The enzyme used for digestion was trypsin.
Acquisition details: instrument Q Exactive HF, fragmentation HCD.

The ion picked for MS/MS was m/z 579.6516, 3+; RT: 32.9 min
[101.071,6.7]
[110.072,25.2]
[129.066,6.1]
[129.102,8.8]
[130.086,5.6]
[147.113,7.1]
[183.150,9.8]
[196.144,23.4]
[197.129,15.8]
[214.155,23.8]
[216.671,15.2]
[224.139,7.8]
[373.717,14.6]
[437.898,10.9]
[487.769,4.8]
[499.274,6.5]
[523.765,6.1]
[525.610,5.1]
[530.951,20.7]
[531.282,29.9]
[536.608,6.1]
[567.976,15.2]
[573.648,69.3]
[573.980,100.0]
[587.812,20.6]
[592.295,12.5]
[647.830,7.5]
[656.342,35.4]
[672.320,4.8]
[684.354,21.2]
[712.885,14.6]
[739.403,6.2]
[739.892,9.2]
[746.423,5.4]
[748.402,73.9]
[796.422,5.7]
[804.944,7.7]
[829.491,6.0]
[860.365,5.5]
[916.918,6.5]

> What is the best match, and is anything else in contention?
QIALHAELDRRASEK (confidence 0.99)

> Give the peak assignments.
101.071 a1 | 110.072 immonium H | 129.102 y1-H2O | 130.086 y1-NH3 | 147.113 y1 | 214.155 a2 | 224.139 b2-H2O | 373.717 y6++ | 487.769 y8++ | 499.274 y13+++ | 573.648 precursor-H2O+++ | 573.980 precursor-NH3+++ | 587.812 y10++ | 647.830 y11-NH3++ | 656.342 y11++ | 712.885 y12++ | 739.403 y13-H2O++ | 739.892 y13-NH3++ | 746.423 y6 | 748.402 y13++ | 804.944 y14++